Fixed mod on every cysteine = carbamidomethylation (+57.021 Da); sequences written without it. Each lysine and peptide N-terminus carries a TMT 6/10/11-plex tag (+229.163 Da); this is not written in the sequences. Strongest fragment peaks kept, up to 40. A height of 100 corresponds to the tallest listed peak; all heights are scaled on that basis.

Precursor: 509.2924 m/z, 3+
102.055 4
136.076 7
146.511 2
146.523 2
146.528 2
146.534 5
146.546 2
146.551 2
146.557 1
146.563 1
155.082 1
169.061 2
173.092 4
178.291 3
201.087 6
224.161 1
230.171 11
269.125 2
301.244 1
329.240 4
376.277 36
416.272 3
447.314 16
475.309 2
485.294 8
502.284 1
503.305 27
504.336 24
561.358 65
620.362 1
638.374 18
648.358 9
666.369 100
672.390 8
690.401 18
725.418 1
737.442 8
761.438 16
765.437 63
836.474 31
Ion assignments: 376.277 is y1 +K, 447.314 is y2 +A, 224.161 is y2++, 504.336 is y3 +G, 561.358 is y4 +G, 690.401 is y5 +E, 761.438 is y6 +A, 329.240 is b1 +V, 416.272 is b2 +S, 503.305 is b3 +S, 666.369 is b4 +Y, 765.437 is b5 +V, 836.474 is b6 +A, 672.390 is y5-H2O, 485.294 is b3-H2O, 648.358 is b4-H2O, 301.244 is a1, 475.309 is a3, 638.374 is a4, 737.442 is a5, 173.092 is int AE-CO, 201.087 is int AE, 102.055 is E immonium, 136.076 is Y immonium, 230.171 is whole tag
Proposed peptide: VSSYVAEGGAK
Assignment confidence: confident
Modifications: only the fixed ones
Elemental formula: C62[13C]8H114N14[15N]2O21
Calculated mass: 1524.8554 Da
Error: +0.0 ppm
Explained intensity: 95%
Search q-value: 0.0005
From protein: Aldehyde dehydrogenase family 16 member A1 (Aldh16a1, Q571I9)
Organism: Mus musculus
Residues the ladder does not order: none

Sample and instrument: Source organism: Mus musculus. Cleavage enzyme: trypsin. The instrument was Orbitrap Fusion Lumos. Multiply charged fragments may be listed at their singly charged m/z, since the data were charge-deconvoluted.